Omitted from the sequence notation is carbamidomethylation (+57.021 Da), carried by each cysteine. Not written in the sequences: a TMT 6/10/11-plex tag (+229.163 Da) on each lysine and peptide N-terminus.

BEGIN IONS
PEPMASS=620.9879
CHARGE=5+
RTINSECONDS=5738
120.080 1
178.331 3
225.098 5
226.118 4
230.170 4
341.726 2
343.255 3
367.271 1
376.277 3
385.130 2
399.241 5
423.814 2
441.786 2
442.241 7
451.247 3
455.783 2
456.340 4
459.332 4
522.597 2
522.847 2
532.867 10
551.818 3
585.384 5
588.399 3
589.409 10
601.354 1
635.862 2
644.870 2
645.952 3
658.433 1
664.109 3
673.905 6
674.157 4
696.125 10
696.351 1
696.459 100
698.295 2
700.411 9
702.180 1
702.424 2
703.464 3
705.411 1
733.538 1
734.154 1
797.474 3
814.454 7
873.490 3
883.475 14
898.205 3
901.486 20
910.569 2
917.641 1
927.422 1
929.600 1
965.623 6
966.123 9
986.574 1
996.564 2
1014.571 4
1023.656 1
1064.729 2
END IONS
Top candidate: ILEDNSIPQVKDIIFAIKK, very strong, 99%
Calculated mass: 3099.9083 Da
Explained intensity: 71%
Cleavages seen: 17 of 18
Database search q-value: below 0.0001
Species: Homo sapiens
Order taken from the database: Q9-V10
Fragment assignments: 120.080 [immonium F], 226.118 [internal-PQ], 230.170 [cleaved tag], 343.255 [b1], 367.271 [y2++], 376.277 [y1], 423.814 [y3++], 456.340 [b2], 459.332 [y4++], 532.867 [y5++], 585.384 [b3], 588.399 [y9+++], 589.409 [y6++], 645.952 [y7++], 664.109 [y11+++], 696.459 [y12+++], 700.411 [b4], 703.464 [y8++], 733.538 [y2], 734.154 [y13+++], 797.474 [internal-PQVKD], 814.454 [b5], 873.490 [a6], 883.475 [b6-H2O], 901.486 [b6], 986.574 [a7], 996.564 [b7-H2O], 1014.571 [b7], 1064.729 [y5]

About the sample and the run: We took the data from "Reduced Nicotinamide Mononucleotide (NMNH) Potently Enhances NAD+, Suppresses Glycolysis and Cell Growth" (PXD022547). The origin of the sample is Homo sapiens. Protease: trypsin. The fragmentation method was HCD, and the measurements were made on Orbitrap Fusion Lumos.